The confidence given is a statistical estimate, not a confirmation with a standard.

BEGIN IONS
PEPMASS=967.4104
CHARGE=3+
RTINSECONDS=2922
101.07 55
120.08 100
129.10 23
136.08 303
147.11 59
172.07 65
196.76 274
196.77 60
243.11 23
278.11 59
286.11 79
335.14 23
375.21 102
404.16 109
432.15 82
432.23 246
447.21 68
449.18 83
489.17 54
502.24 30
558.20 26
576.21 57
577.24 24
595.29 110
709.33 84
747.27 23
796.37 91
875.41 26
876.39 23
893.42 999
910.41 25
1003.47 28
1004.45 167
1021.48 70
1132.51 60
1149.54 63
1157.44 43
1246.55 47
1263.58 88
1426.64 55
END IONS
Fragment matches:
imm Q	101.07
imm F	120.08
y1-H2O	129.10
imm Y	136.08
y1	147.11
b3	172.07
internal NQ	243.11
internal NY	278.11
b4	286.11
internal GNY	335.14
y3	375.21
b5-NH3	432.15
y4	432.23
y8++	447.21
b5	449.18
b6-NH3	489.17
y9-H2O++	502.24
b7-NH3	576.21
y5	595.29
y6	709.33
b9-NH3	747.27
y7	796.37
y8-H2O	875.41
y8-NH3	876.39
y8	893.42
y9-H2O	1003.47
y9-NH3	1004.45
y9	1021.48
y10-NH3	1132.51
y10	1149.54
y11-NH3	1246.55
y11	1263.58
y12	1426.64
ID: GGGNYGSGNYNDFGNYNQQPSNYGPMK
Conf.: confident, 99%
PTMs: none
Theoretical neutral mass: 2899.1892 Da
Mass error: +6.9 ppm
Cleavages seen: 14 of 26
Protein's organism: Homo sapiens
Neutral mass: 2899.209 Da
Order not shown by the fragments: G6-N15, P25-M26

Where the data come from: The sample was prepared from Homo sapiens. Conditions of this sample: strain: HEK293; material: cells; fraction: 09. Method used for fragmentation: HCD.